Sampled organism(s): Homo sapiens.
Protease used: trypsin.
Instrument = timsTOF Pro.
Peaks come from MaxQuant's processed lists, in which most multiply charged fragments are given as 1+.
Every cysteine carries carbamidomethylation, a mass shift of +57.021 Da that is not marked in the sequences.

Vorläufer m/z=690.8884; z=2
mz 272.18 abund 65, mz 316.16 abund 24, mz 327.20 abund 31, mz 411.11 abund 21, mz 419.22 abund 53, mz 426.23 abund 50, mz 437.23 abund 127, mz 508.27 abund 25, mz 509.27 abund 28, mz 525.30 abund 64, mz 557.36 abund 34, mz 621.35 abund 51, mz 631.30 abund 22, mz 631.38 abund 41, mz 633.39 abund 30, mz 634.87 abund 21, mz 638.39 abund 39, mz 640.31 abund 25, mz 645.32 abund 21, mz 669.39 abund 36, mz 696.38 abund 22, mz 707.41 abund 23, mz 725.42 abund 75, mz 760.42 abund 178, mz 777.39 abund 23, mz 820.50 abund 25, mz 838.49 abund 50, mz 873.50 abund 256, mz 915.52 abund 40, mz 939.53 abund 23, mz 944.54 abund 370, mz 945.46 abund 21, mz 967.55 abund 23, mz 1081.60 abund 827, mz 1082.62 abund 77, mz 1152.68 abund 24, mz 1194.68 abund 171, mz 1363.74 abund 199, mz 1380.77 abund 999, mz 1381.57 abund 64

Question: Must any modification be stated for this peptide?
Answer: No.

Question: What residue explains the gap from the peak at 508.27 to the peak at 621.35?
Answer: The gap comes to 113.08. The residue that fits is leucine or isoleucine (L/I), residue mass 113.08.

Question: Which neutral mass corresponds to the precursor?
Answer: Result 1379.762 Da; calc: (m/z − 1.00728) × 2.

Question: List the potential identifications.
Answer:
1. WIHALEETILR, confident

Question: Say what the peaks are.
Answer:
a2	272.18
b3-H2O	419.22
b3	437.23
b4	508.27
b5	621.35
y5	631.38
y6	760.42
y7	873.50
y8	944.54
y9	1081.60
y10	1194.68
prec	1380.77

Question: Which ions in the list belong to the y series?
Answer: y5, y6, y7, y8, y9 and y10.

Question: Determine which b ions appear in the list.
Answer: b3, b4 and b5.

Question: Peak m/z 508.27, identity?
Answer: The peak at m/z 508.27 comes from b4, that is, the first 4 residues (WIHA), charge 1+.